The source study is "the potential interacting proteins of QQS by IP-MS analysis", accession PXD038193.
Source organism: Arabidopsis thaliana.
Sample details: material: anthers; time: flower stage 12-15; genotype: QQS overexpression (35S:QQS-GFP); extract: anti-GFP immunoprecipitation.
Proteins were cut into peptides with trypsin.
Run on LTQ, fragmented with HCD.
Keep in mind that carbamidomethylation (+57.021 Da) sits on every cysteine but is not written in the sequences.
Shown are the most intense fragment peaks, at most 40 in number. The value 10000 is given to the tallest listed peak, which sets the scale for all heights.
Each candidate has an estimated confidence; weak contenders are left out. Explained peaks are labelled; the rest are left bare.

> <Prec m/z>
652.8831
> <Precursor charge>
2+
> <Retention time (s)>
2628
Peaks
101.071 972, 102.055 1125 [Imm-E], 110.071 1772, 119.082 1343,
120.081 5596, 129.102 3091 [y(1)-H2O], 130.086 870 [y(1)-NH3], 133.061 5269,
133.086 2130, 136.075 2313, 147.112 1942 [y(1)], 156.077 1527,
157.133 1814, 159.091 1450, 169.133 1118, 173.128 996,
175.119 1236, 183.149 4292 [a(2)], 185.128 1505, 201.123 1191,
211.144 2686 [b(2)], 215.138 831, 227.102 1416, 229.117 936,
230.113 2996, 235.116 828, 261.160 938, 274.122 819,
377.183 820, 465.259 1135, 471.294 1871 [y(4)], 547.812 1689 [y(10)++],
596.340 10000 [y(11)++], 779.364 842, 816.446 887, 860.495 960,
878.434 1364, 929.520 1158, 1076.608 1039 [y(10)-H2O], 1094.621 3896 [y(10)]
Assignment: IPPELGNLPNLK, probability 90%
Monoisotopic mass: 1303.7500 Da
Precursor mass error: +1.3 ppm
Explained intensity: 41%
Backbone bonds with an ion: 4 of 11
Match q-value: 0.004
Precursor neutral mass: 1303.752 Da